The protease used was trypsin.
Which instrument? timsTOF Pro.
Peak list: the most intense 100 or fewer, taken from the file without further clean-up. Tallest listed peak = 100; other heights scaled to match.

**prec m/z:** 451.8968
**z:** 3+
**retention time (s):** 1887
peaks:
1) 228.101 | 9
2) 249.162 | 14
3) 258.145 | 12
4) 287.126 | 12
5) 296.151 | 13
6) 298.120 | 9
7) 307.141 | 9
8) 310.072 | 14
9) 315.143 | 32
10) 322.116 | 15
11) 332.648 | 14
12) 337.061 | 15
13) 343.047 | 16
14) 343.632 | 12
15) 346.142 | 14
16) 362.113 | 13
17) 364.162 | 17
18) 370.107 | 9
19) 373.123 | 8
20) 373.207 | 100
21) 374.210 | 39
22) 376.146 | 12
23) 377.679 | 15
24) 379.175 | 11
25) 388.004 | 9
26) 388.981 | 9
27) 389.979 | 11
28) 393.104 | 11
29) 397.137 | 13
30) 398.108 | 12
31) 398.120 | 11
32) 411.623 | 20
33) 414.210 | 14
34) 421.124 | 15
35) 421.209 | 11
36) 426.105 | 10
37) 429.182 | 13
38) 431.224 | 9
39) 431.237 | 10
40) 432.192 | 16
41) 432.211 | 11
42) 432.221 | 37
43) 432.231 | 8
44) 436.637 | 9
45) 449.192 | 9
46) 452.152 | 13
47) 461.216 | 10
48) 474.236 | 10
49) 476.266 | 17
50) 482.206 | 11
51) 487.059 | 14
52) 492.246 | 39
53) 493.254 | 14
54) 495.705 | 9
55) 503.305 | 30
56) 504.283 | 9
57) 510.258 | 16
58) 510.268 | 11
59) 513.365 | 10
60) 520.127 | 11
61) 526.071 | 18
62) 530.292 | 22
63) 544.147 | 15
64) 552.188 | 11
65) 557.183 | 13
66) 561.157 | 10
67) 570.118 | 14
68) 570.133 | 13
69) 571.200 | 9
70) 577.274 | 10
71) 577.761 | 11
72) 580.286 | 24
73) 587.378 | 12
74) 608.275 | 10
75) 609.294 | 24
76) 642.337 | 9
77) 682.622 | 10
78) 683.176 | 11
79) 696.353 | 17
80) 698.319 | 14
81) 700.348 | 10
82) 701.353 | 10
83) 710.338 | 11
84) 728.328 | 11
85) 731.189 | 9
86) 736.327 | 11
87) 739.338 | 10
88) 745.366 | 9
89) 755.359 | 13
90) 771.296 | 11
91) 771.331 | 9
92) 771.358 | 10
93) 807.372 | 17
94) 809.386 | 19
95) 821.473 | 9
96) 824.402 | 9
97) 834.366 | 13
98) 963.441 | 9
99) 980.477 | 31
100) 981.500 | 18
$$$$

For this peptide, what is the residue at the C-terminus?
K, lysine.

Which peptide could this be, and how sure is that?
PIYGVQWHPEK (0.99)

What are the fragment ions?
258.145 y2-H2O, 373.207 y3, 374.210 y3 isotope, 431.224 b4, 492.246 y4-H2O, 493.254 y4-H2O isotope, 510.268 y4, 530.292 b5, 696.353 y5, 807.372 y6-NH3, 824.402 y6, 980.477 y8, 981.500 b8

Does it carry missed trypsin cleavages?
No missed sites.

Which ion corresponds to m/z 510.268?
The peak at m/z 510.268 is the ion y4, which here means the last 4 residues (HPEK), charge 1+.

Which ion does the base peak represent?
Peak at m/z 373.207, assigned y3: the last 3 residues (PEK), charge 1+.